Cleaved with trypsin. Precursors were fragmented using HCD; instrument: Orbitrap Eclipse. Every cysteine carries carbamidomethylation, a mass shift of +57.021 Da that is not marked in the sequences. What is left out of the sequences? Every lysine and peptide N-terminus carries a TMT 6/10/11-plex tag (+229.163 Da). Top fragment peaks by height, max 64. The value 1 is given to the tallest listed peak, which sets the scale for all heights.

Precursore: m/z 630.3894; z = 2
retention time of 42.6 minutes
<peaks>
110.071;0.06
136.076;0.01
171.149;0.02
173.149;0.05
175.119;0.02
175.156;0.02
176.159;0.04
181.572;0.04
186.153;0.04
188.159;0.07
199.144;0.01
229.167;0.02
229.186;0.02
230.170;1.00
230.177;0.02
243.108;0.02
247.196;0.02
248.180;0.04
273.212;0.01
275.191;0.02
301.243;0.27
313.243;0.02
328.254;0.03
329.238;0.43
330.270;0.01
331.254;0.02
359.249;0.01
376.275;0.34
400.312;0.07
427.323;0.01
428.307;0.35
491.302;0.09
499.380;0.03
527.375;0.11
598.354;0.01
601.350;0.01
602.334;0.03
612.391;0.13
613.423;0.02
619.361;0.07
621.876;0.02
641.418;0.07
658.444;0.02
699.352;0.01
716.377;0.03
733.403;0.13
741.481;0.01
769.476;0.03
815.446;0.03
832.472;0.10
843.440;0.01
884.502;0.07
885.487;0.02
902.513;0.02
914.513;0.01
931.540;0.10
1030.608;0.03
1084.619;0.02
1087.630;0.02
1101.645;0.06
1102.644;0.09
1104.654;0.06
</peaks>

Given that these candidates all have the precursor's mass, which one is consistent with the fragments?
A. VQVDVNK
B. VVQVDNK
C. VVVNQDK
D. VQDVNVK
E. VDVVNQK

Best fit: C
Ion types: b and y; matched: 4 for A, 6 for B, 12 for C, 4 for D and 4 for E.

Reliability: 0.99
Assignments: int VV-CO = 171.15 | int VV = 199.14 | tag ion = 230.17 | int NQ = 243.11 | a1 = 301.24 | b1 = 329.24 | y1-NH3 = 359.25 | y1 = 376.28 | a2 = 400.31 | b2 = 428.31 | y2 = 491.30 | a3 = 499.38 | b3 = 527.38 | y3-H2O = 601.35 | y3-NH3 = 602.33 | a4 = 613.42 | y3 = 619.36 | precursor-NH3++ = 621.88 | b4 = 641.42 | y4-NH3 = 716.38 | y4 = 733.40 | a5 = 741.48 | b5 = 769.48 | y5-NH3 = 815.45 | y5 = 832.47 | b6 = 884.50 | y6-NH3 = 914.51 | y6 = 931.54